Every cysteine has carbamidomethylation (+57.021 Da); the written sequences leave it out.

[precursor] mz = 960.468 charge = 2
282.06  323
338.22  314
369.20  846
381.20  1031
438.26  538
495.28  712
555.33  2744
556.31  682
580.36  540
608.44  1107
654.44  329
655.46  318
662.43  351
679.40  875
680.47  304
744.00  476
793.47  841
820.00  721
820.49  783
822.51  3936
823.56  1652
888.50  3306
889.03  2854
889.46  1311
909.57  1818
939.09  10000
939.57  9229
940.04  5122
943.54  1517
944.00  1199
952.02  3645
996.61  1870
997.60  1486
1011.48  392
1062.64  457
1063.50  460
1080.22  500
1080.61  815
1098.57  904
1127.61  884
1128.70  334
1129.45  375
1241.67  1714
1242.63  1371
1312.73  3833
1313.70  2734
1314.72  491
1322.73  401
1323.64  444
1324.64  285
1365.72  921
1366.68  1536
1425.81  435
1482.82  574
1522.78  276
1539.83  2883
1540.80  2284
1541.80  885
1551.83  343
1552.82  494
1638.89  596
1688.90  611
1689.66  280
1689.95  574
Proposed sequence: [+43.0058]-THVGGIANMSSPAVWHGR
Estimated probability: 0.90
Other candidates: n/a
Theoretical neutral mass: 1918.9220 Da; Matched intensity: 52%; Backbone bonds with an ion: 15 of 17; Taxon: Acidithiobacillus caldus; Observed mass: 1918.921 Da
Peak labels:
* 822.51 = y7
* 1312.73 = y12
* 888.50 = y17 2+
* 1539.83 = y15
* 555.33 = y4
* 1313.70 = y12 M+1
* 1540.80 = y15 M+1
* 996.61 = y9
* 909.57 = y8
* 1241.67 = y11
* 823.56 = y7 M+1
* 997.60 = y9 M+1
* 1242.63 = y11 M+1
* 608.44 = b6
* 381.20 = b3
* 1365.72 = b14
* 1098.57 = b11
* 1127.61 = y10
* 679.40 = b7
* 369.20 = y3
* 793.47 = b8
* 1080.61 = b11-H2O
* 820.00 = y16 2+
* 495.28 = b5
* 556.31 = y4 M+1
* 1688.90 = b16
* 1638.89 = y16
* 1482.82 = y14
* 580.36 = a6
* 438.26 = b4
* 1425.81 = y13
* 1011.48 = b10
* 662.43 = b7-NH3
* 1551.83 = b15
* 1128.70 = y10 M+1
* 654.44 = y5
* 282.06 = b2
* 680.47 = b7 M+1
* 1522.78 = y15-NH3

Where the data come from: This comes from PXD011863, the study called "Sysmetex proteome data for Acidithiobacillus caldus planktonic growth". The sample derives from Acidithiobacillus caldus. Recorded for this sample: material: planktonic cells. Proteins were digested with trypsin. The peptides were measured on LTQ Orbitrap Elite. Expect fragment mass errors of up to 0.5 m/z.